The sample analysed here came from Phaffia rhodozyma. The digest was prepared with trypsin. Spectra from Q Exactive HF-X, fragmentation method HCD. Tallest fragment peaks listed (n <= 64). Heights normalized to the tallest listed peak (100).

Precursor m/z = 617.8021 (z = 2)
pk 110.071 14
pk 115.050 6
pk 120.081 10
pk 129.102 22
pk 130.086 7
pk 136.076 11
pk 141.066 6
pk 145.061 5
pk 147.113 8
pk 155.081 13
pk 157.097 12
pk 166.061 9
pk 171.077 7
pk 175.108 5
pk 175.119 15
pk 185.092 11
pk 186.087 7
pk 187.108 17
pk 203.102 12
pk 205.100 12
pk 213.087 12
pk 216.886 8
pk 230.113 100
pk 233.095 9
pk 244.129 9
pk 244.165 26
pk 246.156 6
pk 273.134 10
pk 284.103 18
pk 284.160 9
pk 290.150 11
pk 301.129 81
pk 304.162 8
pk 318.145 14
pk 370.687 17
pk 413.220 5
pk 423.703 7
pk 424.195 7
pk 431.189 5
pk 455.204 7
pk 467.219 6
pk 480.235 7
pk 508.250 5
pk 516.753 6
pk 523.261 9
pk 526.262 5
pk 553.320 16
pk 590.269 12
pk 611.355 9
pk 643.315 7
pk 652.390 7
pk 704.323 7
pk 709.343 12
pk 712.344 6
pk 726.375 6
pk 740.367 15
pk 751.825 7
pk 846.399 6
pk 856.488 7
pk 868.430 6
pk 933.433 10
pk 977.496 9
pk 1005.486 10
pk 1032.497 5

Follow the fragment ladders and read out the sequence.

Precursor at m/z 617.8021 and 2+, hence neutral mass 1233.590 Da.

y fragments, read from the C-terminus, starting with one water and one proton (19.018):
y2 230.113: +211.095 = a mass that would fit N + P
y4 424.195: +194.082 = a mass that would fit G + H
y5 523.261: +99.066 = V
y6 709.343: +186.082 = W
y7 846.399: +137.056 = H
y8 933.433: +87.034 = S
y9 1032.497: +99.064 = V
Difference between MH+ and the last y ion: 202.10 = a gap consistent with T + T

b ladder, starting at 1.007 for a proton, read from the N-terminus:
b2 203.102: +202.095 = a mass that would fit A + M, or T + T
b ion 526.262: +323.160 = a stretch that the mass alone does not identify
b ion 712.344: +186.082 = W
b ion 868.430: +156.086 = a mass that would fit R, or G + V
b ion 1005.486: +137.056 = H
The last b ion falls 211.10 short of MH+ minus water, which corresponds to a mass that would fit N + P

The complement of y 424.195 lies 57.02 from b 868.430: G

These singly charged ions give only part of the sequence: {202.095}VSHWVGH{211.095}.

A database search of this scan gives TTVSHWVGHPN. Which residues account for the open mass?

- TT: calculated 202.095, observed 202.095
- PN: calculated 211.096, observed 211.095
Peptide mass: 1233.589 Da (calculated).

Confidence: firm
Peak annotations: y_2 (230.113); imm. H (110.071); y_2-NH3 (213.087); y_6 (709.343); b_2 (203.102); b_2-H2O (185.092); y_8 (933.433); b_9 (1005.486); b_3-H2O (284.160); y_5 (523.261); a_9 (977.496); y_4 (424.195); HWVG internal (480.235); y_7^2 (423.703); y_7 (846.399); y_8^2 (467.219); b_8 (868.430); y_1-H2O (115.050); b_6 (712.344); y_9^2 (516.753); a_2 (175.108); y_9 (1032.497); b_5 (526.262); b_5-H2O (508.250)